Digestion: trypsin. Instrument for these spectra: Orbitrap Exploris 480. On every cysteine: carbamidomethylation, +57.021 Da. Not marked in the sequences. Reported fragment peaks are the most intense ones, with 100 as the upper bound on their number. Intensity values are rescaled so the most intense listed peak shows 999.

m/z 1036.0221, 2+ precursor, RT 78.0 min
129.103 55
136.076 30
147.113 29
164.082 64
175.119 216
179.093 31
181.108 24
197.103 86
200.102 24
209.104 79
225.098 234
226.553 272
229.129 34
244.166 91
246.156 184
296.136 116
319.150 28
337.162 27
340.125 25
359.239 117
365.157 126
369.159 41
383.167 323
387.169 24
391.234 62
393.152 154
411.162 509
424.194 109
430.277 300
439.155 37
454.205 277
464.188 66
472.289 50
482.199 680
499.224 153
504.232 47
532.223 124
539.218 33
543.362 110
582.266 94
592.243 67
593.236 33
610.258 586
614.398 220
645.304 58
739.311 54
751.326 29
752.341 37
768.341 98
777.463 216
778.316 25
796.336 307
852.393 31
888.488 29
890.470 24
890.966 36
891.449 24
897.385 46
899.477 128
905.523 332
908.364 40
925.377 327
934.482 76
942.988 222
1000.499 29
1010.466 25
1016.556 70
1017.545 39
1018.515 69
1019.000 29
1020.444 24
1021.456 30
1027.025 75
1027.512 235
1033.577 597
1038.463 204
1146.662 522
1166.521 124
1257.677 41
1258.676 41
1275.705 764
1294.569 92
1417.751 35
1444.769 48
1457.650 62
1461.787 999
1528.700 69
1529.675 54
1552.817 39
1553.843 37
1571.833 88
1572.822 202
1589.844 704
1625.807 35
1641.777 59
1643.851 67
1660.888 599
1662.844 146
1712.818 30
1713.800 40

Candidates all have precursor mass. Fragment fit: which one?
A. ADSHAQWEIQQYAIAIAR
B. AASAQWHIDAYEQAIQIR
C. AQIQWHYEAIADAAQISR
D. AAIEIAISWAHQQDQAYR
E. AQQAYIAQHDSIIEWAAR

ADSHAQWEIQQYAIAIAR, candidate A.

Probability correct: 99%
Identified fragments:
136.08: Y immonium
175.12: y1
181.11: int HA-CO
197.10: int SH-CO
200.10: int AQ
209.10: int HA
225.10: int SH
229.13: y2-NH3
246.16: y2
296.14: int SHA
337.16: int HAQ
340.13: int DSH
359.24: y3
383.17: a4
393.15: b4-H2O
411.16: b4
424.19: int SHAQ
430.28: y4
454.21: a5
464.19: b5-H2O
482.20: b5
543.36: y5
582.27: a6
592.24: b6-H2O
593.24: b6-NH3
610.26: b6
614.40: y6
768.34: a7
777.46: y7
796.34: b7
888.49: y8-NH3
890.47: y15-H2O 2+
890.97: y15-NH3 2+
897.39: a8
899.48: y15 2+
905.52: y8
925.38: b8
934.48: y16-NH3 2+
942.99: y16 2+
1000.50: y17 2+
1010.47: a9
1016.56: y9-NH3
1020.44: b9-H2O
1021.46: b9-H2O iso1
1027.03: prec-H2O 2+
1027.51: prec-NH3 2+
1033.58: y9
1038.46: b9
1146.66: y10
1166.52: b10
1258.68: y11-NH3
1275.71: y11
1294.57: b11
1444.77: y12-NH3
1457.65: b12
1461.79: y12
1571.83: y13-H2O
1572.82: y13-NH3
1589.84: y13
1641.78: b14
1643.85: y14-NH3
1660.89: y14
1712.82: b15